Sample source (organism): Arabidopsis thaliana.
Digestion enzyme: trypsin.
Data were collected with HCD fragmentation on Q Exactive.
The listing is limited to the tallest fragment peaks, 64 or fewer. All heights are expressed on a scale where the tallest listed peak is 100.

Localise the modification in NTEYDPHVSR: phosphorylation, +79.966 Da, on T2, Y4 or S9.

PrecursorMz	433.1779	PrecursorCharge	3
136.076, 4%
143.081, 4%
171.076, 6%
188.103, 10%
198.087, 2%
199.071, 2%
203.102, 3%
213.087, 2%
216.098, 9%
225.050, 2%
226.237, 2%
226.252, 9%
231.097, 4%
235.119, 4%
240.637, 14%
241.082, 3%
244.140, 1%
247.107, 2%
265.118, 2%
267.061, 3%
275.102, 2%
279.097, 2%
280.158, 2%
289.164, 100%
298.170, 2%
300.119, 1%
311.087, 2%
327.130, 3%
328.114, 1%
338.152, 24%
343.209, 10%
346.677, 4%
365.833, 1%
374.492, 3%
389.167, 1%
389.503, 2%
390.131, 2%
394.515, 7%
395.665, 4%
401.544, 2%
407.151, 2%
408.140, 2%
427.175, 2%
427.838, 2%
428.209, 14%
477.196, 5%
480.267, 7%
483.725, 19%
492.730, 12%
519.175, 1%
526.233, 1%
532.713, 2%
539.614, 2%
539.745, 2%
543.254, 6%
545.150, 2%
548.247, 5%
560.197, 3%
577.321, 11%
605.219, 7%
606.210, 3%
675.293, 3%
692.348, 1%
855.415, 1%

Looking at y5++ at 338.152, y6++ at 395.665 and y5 at 675.293, the match is with S9, not with Y4. Ion(s) b2 at 216.098, y5++ at 338.152 and y7++ at 477.196: match for S9, no match for T2. The site is S9, and the peptide is written NTEYDPHVS[+79.9663]R.

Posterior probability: 0.99
Fragment annotation:
y5-H3PO4++: 289.164
y5++: 338.152
y7-H3PO4++: 428.209
y4-H3PO4++: 240.637
y8-H3PO4++: 492.730
y5-H3PO4: 577.321
a2: 188.103
y3-H3PO4: 343.209
b2: 216.098
b5-H2O: 605.219
y4-H3PO4: 480.267
y9-H3PO4++: 543.254
y7++: 477.196
imm(Y): 136.076
int PH: 235.119
y6-H3PO4++: 346.677
int TE: 231.097
y6++: 395.665
b3-H2O: 327.130
y5: 675.293
int TE-CO: 203.102
b2-H2O: 198.087
precursor-H2O+++: 427.175
int DP: 213.087
int EYD-H2O: 390.131
b2-NH3: 199.071
y8-H2O++: 532.713
int EYD: 408.140
int YD: 279.097
y6-H3PO4: 692.348
y2-H3PO4: 244.140
y7-H3PO4: 855.415
b3-NH3: 328.114